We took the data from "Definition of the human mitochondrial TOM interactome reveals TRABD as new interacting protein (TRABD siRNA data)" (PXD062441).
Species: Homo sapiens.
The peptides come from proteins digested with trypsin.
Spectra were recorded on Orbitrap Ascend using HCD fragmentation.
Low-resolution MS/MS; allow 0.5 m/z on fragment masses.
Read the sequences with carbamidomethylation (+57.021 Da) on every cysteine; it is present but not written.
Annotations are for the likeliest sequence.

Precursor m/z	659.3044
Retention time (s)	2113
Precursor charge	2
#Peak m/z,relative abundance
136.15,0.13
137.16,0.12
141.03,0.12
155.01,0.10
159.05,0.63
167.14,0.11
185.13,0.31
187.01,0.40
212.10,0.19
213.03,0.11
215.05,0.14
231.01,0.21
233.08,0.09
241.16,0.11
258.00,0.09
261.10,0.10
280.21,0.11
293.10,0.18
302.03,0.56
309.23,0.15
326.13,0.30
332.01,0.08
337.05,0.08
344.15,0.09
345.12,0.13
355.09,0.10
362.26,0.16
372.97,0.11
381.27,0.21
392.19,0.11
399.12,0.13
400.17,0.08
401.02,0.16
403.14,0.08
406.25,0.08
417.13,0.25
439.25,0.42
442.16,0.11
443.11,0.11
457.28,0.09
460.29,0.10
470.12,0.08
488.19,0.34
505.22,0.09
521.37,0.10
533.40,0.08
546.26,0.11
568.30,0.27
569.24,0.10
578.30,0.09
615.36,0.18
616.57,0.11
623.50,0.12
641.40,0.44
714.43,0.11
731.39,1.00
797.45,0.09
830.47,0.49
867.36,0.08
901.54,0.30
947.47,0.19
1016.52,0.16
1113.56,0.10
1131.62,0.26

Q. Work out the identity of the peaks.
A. imm Y (136.15); y1 (155.01); a2 (159.05); b2 (187.01); y2 (212.10); b3 (302.03); y3 (326.13); b4-H2O (399.12); b4 (417.13); y4 (439.25); b5-H2O (470.12); b5 (488.19); y5 (568.30); y6 (731.39); y7 (830.47); y8 (901.54); y9 (1016.52); y10-H2O (1113.56); y10 (1131.62)

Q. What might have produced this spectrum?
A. DADDAVYELNGK[+8.0142]
Confidence: almost certain
Not ruled out: none found

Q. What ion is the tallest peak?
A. m/z 731.39 is identified as y6, representing the last 6 residues (YELNGK), charge 1+.

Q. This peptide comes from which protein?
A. Serine/arginine-rich splicing factor 4 (SRSF4, Q08170), residues 47 to 58 (other genes whose proteins hold it: 1).

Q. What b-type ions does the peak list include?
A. b2, b3, b4 and b5.

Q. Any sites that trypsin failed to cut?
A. No.